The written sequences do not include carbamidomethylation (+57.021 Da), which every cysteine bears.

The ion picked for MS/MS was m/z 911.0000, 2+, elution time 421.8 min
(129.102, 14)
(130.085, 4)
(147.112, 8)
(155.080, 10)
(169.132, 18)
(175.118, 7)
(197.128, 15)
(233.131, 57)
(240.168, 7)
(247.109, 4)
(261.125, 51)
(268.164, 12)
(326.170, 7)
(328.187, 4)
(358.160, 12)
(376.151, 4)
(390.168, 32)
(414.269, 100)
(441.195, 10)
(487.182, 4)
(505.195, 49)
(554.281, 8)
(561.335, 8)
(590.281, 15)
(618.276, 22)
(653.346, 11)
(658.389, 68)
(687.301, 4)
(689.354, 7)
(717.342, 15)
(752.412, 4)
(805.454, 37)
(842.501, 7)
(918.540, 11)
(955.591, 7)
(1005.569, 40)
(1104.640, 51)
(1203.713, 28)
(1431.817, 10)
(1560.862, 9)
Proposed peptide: M[Oxidation]LEDLVVSLFPFPGIK, 99%
Modifications: oxidation on M1 | Chemical formula: C87H137N17O23S | Monoisotopic mass: 1819.9794 Da | Precursor mass error: +3.3 ppm | Matched intensity: 93% | Bonds covered: 12 of 15 | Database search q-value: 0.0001 | Observed mass: 1819.985 Da
Explained peaks:
y1: 147.112
y4: 414.269
y5: 561.335
y6: 658.389
y7: 805.454
y8: 918.540
y9: 1005.569
y10: 1104.640
y11: 1203.713
y13: 1431.817
y14: 1560.862
b2: 261.125
b3: 390.168
b4: 505.195
b5: 618.276
b6: 717.342
y1-H2O: 129.102
y1-NH3: 130.085
b2-CH4SO: 197.128
b3-CH4SO: 326.170
b4-CH4SO: 441.195
b4-H2O: 487.182
b5-CH4SO: 554.281
b6-CH4SO: 653.346
b7-CH4SO: 752.412
a2: 233.131
a5: 590.281
a6: 689.354
internal PG: 155.080
internal PGI: 268.164
internal DLV: 328.187
internal LED: 358.160

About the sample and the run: The sample was taken from Trichoplax sp. H2. Metaproteomics of whole Trichoplax H2 animals hosting two intracellular bacterial symbionts. Pooled samples of 10 or 30 individuals were analysed to characterise symbiont physiology. No experimental contrast between conditions is designed. Experimental condition: material: whole animals. enzyme=trypsin. Spectra from Q Exactive, fragmentation method HCD.